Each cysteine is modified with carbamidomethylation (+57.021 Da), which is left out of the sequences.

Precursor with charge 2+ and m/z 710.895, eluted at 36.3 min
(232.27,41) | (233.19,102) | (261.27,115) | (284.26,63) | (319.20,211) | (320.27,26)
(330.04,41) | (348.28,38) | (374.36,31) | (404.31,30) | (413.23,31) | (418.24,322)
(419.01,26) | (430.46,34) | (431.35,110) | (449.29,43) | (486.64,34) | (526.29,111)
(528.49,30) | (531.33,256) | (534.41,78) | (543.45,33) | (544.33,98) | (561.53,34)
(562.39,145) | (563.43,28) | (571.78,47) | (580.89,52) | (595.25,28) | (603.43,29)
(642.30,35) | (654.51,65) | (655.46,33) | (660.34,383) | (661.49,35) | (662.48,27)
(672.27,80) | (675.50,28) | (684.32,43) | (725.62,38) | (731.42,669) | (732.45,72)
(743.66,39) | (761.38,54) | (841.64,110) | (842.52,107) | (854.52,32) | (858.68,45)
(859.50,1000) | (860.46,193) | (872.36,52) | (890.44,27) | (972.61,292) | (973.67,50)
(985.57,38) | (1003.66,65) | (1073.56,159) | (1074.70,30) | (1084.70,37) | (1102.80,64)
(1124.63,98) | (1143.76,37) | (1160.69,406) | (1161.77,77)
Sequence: FLSTLQAQ[Deamidated]IVSGR 0.99
Modifications: deamidation on Q8
Monoisotopic mass: 1419.7722 Da
Explained intensity: 76%
Marked peaks: 232.27 (y2+) | 233.19 (a2+) | 261.27 (b2+) | 319.20 (y3+) | 348.28 (b3+) | 418.24 (y4+) | 431.35 (b4-H2O+) | 449.29 (b4+) | 531.33 (y5+) | 534.41 (a5+) | 544.33 (b5-H2O+) | 562.39 (b5+) | 563.43 (b5+ isotope) | 580.89 (y11++) | 642.30 (y6-H2O+) | 660.34 (y6+) | 661.49 (y6+ isotope) | 731.42 (y7+) | 732.45 (y7+ isotope) | 761.38 (b7+) | 859.50 (y8+) | 860.46 (y8+ isotope) | 890.44 (b8+) | 972.61 (y9+) | 973.67 (y9+ isotope) | 985.57 (b9-H2O+) | 1003.66 (b9+) | 1073.56 (y10+) | 1084.70 (b10-H2O+) | 1160.69 (y11+)

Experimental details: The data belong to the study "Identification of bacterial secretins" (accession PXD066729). Digestion enzyme: trypsin. Mass spectrometer: LTQ Orbitrap Elite. Fragmentation method: CID. Expect fragment mass errors of up to 0.5 m/z.